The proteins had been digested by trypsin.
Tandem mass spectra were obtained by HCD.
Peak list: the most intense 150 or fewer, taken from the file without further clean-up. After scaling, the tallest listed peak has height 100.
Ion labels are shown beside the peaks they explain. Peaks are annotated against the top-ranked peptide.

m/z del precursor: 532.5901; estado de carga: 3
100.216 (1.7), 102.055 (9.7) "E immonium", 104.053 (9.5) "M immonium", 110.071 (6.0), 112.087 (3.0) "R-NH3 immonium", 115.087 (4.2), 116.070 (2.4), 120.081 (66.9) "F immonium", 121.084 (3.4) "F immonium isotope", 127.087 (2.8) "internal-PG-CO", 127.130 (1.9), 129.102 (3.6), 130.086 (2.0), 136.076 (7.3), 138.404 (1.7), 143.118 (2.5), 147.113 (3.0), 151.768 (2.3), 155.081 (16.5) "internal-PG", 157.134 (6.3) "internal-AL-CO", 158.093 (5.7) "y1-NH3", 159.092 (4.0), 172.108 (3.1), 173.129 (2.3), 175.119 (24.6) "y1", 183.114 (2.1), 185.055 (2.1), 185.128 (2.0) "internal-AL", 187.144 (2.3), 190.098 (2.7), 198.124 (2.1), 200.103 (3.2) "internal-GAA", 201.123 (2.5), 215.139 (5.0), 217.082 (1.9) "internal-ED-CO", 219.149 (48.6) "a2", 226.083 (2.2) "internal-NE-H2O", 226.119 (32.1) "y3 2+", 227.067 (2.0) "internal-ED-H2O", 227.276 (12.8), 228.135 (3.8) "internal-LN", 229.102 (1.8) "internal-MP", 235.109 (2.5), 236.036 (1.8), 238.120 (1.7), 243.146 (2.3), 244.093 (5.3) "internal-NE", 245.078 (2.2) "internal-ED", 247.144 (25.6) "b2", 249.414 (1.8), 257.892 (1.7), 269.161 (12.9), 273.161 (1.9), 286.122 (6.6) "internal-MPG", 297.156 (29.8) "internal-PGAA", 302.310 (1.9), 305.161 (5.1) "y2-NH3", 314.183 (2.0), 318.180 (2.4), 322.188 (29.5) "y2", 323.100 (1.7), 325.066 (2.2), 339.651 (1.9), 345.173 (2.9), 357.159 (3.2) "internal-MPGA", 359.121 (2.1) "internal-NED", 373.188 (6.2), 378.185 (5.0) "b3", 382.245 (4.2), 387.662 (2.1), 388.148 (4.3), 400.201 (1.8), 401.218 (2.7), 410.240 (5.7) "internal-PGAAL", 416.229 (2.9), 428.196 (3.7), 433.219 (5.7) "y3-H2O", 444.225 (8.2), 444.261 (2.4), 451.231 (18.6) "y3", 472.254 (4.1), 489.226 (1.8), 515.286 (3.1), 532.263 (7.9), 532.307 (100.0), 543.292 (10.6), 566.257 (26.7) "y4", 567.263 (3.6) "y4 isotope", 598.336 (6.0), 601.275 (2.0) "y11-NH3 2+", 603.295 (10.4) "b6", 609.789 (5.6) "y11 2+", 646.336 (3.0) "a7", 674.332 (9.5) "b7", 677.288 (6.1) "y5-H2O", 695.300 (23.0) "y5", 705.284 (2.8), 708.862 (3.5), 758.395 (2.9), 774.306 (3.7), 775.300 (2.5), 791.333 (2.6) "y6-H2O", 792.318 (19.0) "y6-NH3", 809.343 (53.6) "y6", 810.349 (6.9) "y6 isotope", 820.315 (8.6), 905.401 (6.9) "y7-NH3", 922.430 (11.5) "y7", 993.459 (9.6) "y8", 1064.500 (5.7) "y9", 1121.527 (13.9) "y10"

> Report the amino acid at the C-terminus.
Arginine (R).

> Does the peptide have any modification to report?
No, nothing to report.

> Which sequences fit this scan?
- FVMPGAALNEDEFR, 99%

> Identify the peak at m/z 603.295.
Assignment for m/z 603.295: b6, i.e. the first 6 residues (FVMPGA), charge 1+.

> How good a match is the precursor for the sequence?
Theory gives m/z 532.5889; the error is then +2.2 ppm.